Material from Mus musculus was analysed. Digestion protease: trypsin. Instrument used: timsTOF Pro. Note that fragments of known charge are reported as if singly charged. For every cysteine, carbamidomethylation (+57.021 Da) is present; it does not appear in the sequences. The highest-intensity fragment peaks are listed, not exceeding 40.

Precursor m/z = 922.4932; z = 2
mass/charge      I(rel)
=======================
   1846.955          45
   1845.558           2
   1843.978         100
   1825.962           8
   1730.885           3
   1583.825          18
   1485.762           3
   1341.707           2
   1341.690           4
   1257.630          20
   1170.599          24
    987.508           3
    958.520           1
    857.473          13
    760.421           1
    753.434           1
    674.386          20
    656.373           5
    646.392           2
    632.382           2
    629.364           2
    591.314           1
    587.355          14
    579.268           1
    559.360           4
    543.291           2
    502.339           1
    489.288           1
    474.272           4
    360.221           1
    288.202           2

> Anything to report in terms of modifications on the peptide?
The answer is yes: hydroxyisobutyrylation on K14.

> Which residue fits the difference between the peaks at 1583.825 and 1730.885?
The peaks are 147.060 apart, matching phenylalanine (F) with residue mass 147.068.

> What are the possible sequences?
IFVGGLSPDTPEEK(hib)IR
Estimated probability: 0.90

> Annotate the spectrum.
288.202 = y2, 474.272 = b5, 502.339 = y3, 559.360 = a6, 587.355 = b6, 646.392 = a7, 656.373 = b7-18, 674.386 = b7, 753.434 = b8-18, 760.421 = y5, 857.473 = y6, 958.520 = y7, 987.508 = b10, 1170.599 = y9, 1257.630 = y10, 1583.825 = y14, 1730.885 = y15, 1843.978 = prec